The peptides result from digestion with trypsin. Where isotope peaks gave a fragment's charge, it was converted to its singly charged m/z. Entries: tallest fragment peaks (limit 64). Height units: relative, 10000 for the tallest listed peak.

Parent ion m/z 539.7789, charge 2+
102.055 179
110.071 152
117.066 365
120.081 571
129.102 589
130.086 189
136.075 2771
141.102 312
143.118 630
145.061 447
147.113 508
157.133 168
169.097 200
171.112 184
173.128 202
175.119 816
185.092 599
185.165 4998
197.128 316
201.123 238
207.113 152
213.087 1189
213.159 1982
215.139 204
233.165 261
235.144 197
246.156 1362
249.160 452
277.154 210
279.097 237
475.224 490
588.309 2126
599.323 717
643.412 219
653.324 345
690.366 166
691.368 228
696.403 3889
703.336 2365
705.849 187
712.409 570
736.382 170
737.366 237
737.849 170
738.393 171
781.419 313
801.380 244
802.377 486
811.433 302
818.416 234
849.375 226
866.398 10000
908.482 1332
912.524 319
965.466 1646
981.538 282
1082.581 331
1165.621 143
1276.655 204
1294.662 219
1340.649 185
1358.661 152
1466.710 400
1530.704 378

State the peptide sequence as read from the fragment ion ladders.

The precursor sits at m/z 539.7789 with charge 2+, so the neutral mass is 1077.543 Da.

y ladder, read from the C-terminal end, beginning with water plus a proton (19.018):
y1 175.119: +156.101 = R
y2 246.156: +71.037 = A
y4 475.224: +229.068 = tentatively D + N, order unknown
y5 588.309: +113.085 = L/I
y6 703.336: +115.027 = D
y7 866.398: +163.062 = Y
y8 965.466: +99.068 = V
Last y ion to MH+: 113.08 = L/I

From these steps alone: LVYDL(229.068 Da)AR. L is written for L/I.

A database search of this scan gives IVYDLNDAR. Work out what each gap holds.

ND weighs 229.070, for the gap of 229.068.
Whole peptide: calculated 1077.545 Da, measured 1077.543.

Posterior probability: 99%
Peak identities: 175.119: y1, 246.156: y2, 475.224: y4, 588.309: y5, 703.336: y6, 866.398: y7, 965.466: y8, 213.159: b2, 849.375: y7-NH3, 185.165: a2, 279.097: internal YD, 136.075: Y immonium